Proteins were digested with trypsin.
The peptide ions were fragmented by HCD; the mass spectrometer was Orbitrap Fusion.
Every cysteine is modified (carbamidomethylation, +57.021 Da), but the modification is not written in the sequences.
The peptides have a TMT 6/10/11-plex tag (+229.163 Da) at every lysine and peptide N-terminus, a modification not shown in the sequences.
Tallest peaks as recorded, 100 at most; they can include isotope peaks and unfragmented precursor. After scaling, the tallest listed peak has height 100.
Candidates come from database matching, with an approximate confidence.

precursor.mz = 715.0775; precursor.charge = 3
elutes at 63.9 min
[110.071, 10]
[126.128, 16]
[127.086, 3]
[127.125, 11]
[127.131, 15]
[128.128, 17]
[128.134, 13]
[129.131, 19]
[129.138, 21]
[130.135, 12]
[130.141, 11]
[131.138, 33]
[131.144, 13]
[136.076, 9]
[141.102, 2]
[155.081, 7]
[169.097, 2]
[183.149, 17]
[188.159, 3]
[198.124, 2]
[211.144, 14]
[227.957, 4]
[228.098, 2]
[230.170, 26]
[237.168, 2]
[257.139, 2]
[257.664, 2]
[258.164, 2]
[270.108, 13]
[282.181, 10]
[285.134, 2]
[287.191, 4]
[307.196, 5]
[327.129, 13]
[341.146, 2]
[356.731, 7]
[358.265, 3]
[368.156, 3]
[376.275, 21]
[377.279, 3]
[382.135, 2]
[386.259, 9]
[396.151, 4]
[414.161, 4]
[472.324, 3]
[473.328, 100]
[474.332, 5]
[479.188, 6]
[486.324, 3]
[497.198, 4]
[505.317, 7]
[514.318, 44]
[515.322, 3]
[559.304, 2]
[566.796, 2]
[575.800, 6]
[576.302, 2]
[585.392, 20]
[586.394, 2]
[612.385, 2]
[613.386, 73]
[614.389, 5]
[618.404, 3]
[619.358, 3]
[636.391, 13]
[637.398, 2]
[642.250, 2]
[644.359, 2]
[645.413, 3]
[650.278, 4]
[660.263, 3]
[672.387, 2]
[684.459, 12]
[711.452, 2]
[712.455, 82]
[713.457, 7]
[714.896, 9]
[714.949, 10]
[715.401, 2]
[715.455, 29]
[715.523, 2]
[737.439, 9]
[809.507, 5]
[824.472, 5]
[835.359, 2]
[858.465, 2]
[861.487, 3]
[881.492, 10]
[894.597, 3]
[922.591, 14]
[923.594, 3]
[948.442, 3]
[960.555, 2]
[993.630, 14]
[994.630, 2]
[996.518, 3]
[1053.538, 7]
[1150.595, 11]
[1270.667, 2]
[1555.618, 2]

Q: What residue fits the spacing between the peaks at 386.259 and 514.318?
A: gap=128.059; residue=glutamine (Q); residue mass=128.059

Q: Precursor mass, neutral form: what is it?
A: In daltons, 2142.211, from (m/z − 1.00728) × 3.

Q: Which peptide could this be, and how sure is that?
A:
#1 GVQVVPIAPGDGSTYPK [0.99]

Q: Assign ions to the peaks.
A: 473.328 -> y(2) | 712.455 -> b(5) | 613.386 -> b(4) | 514.318 -> b(3) | 131.138 -> reporter | 230.170 -> intact tag | 376.275 -> y(1) | 129.138 -> reporter | 585.392 -> a(4) | 129.131 -> reporter | 183.149 -> internal PI-CO | 128.128 -> reporter | 126.128 -> reporter | 127.131 -> reporter | 211.144 -> internal PI | 993.630 -> b(8) | 922.591 -> b(7) | 128.134 -> reporter | 327.129 -> internal PGDG | 270.108 -> internal PGD | 636.391 -> y(3) | 131.144 -> reporter | 684.459 -> a(5) | 130.135 -> reporter | 130.141 -> reporter | 1150.595 -> y(9) | 127.125 -> reporter | 282.181 -> internal PIA | 881.492 -> y(6) | 386.259 -> b(2) | 737.439 -> y(4) | 136.076 -> immonium Y | 1053.538 -> y(8) | 713.457 -> b(5) iso1 | 155.081 -> internal PG | 575.800 -> y(9)^2+ | 809.507 -> b(6) | 614.389 -> b(4) iso1 | 474.332 -> y(2) iso1 | 824.472 -> y(5) | 287.191 -> b(1) | 414.161 -> internal PGDGS | 894.597 -> a(7) | 923.594 -> b(7) iso1 | 996.518 -> y(7) | 486.324 -> a(3) | 515.322 -> b(3) iso1 | 358.265 -> a(2) | 127.086 -> internal PG-CO | 377.279 -> y(1) iso1 | 566.796 -> y(9)-H2O^2+ | 341.146 -> internal APGD | 994.630 -> b(8) iso1 | 237.168 -> y(2)^2+ | 637.398 -> y(3) iso1 | 141.102 -> internal AP-CO | 586.394 -> a(4) iso1 | 576.302 -> y(9)^2+ iso1 | 169.097 -> internal AP

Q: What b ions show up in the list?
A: b1, b2, b3, b4, b5, b6, b7 and b8.

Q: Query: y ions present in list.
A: y1, y2, y3, y4, y5, y6, y7, y8 and y9.

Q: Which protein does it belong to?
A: Peptidyl-prolyl cis-trans isomerase Fkbp12 (Fkbp12, P48375), residues 2 to 18.

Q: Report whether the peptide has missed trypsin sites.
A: None present.